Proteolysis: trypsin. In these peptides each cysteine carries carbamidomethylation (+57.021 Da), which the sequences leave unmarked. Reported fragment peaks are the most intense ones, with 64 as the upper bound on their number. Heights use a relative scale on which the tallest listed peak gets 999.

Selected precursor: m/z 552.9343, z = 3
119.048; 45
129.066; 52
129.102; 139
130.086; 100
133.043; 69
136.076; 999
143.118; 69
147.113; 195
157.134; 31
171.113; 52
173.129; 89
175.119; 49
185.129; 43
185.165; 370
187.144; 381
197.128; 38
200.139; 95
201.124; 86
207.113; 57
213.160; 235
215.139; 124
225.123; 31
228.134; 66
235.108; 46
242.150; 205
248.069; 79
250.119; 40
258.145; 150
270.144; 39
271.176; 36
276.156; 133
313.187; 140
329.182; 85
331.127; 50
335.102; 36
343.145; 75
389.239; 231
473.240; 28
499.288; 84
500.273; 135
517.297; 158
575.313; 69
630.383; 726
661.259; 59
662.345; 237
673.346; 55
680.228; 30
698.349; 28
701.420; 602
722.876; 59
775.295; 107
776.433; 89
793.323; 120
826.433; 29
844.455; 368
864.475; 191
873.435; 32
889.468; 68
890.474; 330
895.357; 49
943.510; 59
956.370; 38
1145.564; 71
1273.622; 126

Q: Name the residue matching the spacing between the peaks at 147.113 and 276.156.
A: For a gap of 129.043, the match is glutamate (E), with residue mass 129.043.

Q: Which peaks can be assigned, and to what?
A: 147.113 = y1, 276.156 = y2, 389.239 = y3, 517.297 = y4, 630.383 = y5, 701.420 = y6, 864.475 = y7, 201.124 = b2, 793.323 = b8, 956.370 = b9, 129.102 = y1-H2O, 130.086 = y1-NH3, 258.145 = y2-H2O, 499.288 = y4-H2O, 500.273 = y4-NH3, 343.145 = b3-H2O, 661.259 = b7-H2O, 173.129 = a2, 157.134 = AL-CO internal, 185.129 = AL internal, 207.113 = YA-CO internal, 235.108 = YA internal, 242.150 = LQ internal, 248.069 = SC internal, 313.187 = ALQ internal, 335.102 = SCS internal, 133.043 = immonium C(cam), 136.076 = immonium Y

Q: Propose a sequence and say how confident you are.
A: ISCSSGSNYALQIEK
Estimated probability: 0.99

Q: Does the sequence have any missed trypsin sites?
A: No missed cleavages.